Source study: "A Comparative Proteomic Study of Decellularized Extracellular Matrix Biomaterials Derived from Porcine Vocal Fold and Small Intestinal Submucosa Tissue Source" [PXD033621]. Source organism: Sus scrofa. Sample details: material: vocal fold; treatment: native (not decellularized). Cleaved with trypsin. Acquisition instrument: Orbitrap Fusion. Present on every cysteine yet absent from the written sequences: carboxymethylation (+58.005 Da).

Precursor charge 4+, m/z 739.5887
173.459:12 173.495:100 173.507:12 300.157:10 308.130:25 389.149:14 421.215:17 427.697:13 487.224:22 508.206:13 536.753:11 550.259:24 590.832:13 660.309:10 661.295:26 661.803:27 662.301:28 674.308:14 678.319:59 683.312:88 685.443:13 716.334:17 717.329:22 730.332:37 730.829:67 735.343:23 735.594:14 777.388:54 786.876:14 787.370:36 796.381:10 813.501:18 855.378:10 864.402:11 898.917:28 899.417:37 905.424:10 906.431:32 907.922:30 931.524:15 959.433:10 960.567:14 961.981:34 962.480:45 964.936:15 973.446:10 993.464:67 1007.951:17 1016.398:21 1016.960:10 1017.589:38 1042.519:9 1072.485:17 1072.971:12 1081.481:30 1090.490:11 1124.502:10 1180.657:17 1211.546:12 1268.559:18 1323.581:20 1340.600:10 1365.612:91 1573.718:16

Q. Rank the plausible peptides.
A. QNYLSEHCPPLHLPGSMSEVQELCK [high, 99%]

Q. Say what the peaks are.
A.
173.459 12 n/a
173.495 100 n/a
173.507 12 n/a
300.157 10 n/a
308.130 25 y2
389.149 14 b3-NH3
421.215 17 y3
427.697 13 b7-H2O^2
487.224 22 n/a
508.206 13 b8-H2O^2
536.753 11 n/a
550.259 24 y4
590.832 13 n/a
660.309 10 y5-H2O
661.295 26 y5-NH3
661.803 27 b11-H2O^2
662.301 28 b11-H2O^2 M+1
674.308 14 y12-H2O^2
678.319 59 y5
683.312 88 y12^2
685.443 13 n/a
716.334 17 n/a
717.329 22 b6-H2O
730.332 37 b12-H2O^2
730.829 67 b12-NH3^2
735.343 23 b6
735.594 14 n/a
777.388 54 y6
786.876 14 b13-H2O^2
787.370 36 b13-NH3^2
796.381 10 n/a
813.501 18 n/a
855.378 10 b7-NH3
864.402 11 b15-NH3^2
898.917 28 n/a
899.417 37 n/a
905.424 10 n/a
906.431 32 y7
907.922 30 b16-NH3^2
931.524 15 n/a
959.433 10 n/a
960.567 14 n/a
961.981 34 y17^2
962.480 45 y17^2 M+1
964.936 15 n/a
973.446 10 b17-NH3^2
993.464 67 y8
1007.951 17 n/a
1016.398 21 n/a
1016.960 10 b18-NH3^2
1017.589 38 n/a
1042.519 9 n/a
1072.485 17 n/a
1072.971 12 n/a
1081.481 30 b19-NH3^2
1090.490 11 n/a
1124.502 10 y9
1180.657 17 n/a
1211.546 12 y10
1268.559 18 y11
1323.581 20 b11-NH3
1340.600 10 b11
1365.612 91 y12
1573.718 16 b13-NH3

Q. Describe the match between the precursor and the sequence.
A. Against the calculated m/z of 739.5885, the error is +0.3 ppm.

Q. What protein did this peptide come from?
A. Troponin I, cardiac muscle (TNNI2, Q4JH15), residues 42 to 66 (not unique: other genes encoding it, 1).